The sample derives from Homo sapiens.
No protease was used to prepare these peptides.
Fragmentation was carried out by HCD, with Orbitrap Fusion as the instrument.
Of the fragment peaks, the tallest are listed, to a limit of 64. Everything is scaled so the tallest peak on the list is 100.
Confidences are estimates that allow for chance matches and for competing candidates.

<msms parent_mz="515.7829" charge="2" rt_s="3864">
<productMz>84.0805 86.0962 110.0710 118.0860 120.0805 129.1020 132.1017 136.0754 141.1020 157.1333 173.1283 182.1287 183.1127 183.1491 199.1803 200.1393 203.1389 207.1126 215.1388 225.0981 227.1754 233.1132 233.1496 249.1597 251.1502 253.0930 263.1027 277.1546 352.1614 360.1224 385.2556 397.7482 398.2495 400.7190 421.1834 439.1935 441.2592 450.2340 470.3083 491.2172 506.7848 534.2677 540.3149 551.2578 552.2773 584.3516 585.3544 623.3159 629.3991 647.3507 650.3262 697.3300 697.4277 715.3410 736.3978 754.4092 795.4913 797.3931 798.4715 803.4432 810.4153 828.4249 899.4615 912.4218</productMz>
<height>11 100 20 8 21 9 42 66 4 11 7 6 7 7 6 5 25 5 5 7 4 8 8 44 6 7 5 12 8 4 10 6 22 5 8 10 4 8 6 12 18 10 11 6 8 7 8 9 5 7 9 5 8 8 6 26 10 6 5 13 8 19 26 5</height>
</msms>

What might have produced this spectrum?
YIVDHSIAI (0.99)

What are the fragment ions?
mz,ion
86.0962,L/I immonium
136.0754,Y immonium
249.1597,a2
132.1017,y1
899.4615,b8
754.4092,y7
203.1389,y2
110.0710,H immonium
828.4249,b7
277.1546,b2
540.3149,y5
439.1935,internal-VDHS
352.1614,internal-VDH
810.4153,b7-H2O
715.3410,b6
450.2340,b8^2
225.0981,internal-HS
253.0930,internal-DH
736.3978,y7-H2O
697.3300,b6-H2O

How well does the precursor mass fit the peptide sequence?
The m/z calculates to 515.7820, so the error is +1.7 ppm.